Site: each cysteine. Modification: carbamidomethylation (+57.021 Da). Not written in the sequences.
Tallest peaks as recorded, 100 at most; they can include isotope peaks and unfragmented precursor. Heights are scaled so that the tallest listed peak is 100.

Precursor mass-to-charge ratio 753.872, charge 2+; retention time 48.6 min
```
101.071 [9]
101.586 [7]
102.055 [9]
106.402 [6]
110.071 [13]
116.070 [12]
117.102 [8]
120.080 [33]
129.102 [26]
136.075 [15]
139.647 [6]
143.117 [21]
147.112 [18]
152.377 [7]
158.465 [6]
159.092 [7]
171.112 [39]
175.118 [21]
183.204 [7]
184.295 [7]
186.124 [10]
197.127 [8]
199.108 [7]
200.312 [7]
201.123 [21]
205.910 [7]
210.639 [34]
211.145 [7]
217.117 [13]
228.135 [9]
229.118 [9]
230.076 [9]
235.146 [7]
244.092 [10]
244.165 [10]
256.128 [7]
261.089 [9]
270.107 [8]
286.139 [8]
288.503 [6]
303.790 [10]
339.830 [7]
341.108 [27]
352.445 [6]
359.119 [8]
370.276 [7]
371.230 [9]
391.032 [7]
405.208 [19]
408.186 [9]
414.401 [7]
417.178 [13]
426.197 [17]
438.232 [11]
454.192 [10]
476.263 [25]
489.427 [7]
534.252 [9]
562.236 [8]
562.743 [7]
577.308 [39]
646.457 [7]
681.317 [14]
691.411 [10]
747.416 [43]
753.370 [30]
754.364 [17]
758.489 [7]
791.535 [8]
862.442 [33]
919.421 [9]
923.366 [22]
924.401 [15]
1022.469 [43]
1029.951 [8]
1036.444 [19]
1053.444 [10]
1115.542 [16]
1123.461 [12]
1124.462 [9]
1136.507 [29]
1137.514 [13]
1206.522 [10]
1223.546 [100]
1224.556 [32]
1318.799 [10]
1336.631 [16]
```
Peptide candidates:
1) VAISNCDGLTGMIR (high, 99%)
Mods: only the fixed ones; Elemental formula: C61H107N19O21S2; Theoretical neutral mass: 1505.7330 Da; Backbone bonds with an ion: 9 of 13; Protein match: A disintegrin and metalloproteinase with thrombospondin motifs 16-like (LOC116307800, A0A6P8J221); Location: 171-184; Residues whose order the peaks leave open: V1-A2, G8-L9, G11-I13
Ion assignments:
mz,ion
143.117,a2
171.112,b2
175.118,y1
286.139,internal DGL
371.230,b4
476.263,y4
577.308,y5
747.416,y7
862.442,y8
1022.469,y9
1136.507,y10
1137.514,y10+i
1206.522,y11-17
1223.546,y11
1224.556,y11+i
1336.631,y12

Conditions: This sample is of Actinia fragacea origin. Recorded for this sample: extract: SDT buffer protein extract, trypsin digest. Cleavage enzyme: trypsin. Instrument used: Q Exactive HF. Fragmentation used: HCD.